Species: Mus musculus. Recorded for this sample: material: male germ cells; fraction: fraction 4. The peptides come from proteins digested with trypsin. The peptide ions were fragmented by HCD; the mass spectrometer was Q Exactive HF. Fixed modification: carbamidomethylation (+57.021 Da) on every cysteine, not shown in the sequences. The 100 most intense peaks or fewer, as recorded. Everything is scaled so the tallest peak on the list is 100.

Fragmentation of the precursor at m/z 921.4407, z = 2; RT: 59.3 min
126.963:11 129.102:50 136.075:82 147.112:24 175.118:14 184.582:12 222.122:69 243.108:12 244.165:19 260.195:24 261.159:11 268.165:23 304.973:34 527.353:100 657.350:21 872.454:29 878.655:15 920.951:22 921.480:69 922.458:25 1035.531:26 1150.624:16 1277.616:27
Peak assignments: 147.112 -> y1, 260.195 -> y2, 527.353 -> y5, 872.454 -> y8, 1035.531 -> y9, 1277.616 -> y11, 129.102 -> y1-18, 243.108 -> internal NQ, 268.165 -> internal PGL, 136.075 -> Imm-Y
Shortlist:
1. SSYGGLNQYNCAPGLLK, probability 90%
PTMs: only the fixed ones | Elemental formula: C80H124N22O26S | Calculated monoisotopic mass: 1840.8778 Da | Precursor error: -5.9 ppm | Share of listed intensity explained: 54% | Cleavages seen: 6 of 16 | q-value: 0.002 | From protein: Forkhead box protein O1 (Foxo1, Q9R1E0) | Location: 444-460 | Residues whose order the peaks leave open: S1-L6, N7-Q8, N10-A12, P13-L15